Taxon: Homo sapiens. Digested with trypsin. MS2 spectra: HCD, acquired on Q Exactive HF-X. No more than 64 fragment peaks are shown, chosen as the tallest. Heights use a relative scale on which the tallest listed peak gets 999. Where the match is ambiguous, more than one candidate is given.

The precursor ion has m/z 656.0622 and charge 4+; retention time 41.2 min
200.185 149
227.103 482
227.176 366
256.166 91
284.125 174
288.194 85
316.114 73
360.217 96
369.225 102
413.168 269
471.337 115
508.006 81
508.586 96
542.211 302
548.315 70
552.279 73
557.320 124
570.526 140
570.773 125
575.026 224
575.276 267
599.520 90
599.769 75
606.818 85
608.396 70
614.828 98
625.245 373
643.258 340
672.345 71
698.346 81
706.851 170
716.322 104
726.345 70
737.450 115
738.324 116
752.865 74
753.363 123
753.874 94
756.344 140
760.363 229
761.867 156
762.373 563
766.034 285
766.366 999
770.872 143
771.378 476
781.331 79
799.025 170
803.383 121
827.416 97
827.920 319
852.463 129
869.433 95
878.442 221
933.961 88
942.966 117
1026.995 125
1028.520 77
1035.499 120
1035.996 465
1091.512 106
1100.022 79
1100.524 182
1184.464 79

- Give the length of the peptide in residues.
  Its length is 22 residues.

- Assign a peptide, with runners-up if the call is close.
  1. LLPEGEETLES[Phospho]DDEK[Label:2H(4)]DEHTSK[Label:2H(4)]K[Label:2H(4)]	99%

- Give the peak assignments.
  m/z 227.176: b2
m/z 284.125: int PEG
m/z 316.114: int EGE
m/z 360.217: y6-18^2+
m/z 369.225: y6^2+
m/z 413.168: int PEGE
m/z 471.337: y4
m/z 542.211: int PEGEE
m/z 548.315: y9-18^2+
m/z 557.320: y9^2+
m/z 599.520: y20^4+
m/z 599.769: y20^4+ isotope
m/z 608.396: y5
m/z 614.828: y10^2+
m/z 643.258: int PEGEET
m/z 672.345: y11^2+
m/z 706.851: y12-98^2+
m/z 737.450: y6
m/z 771.378: y13-98^2+
m/z 799.025: y20^3+
m/z 827.920: y14-98^2+
m/z 852.463: y7
m/z 869.433: b8
m/z 878.442: y15-98^2+
m/z 942.966: y16-98^2+
m/z 1035.996: y18-98^2+
m/z 1100.524: y19-98^2+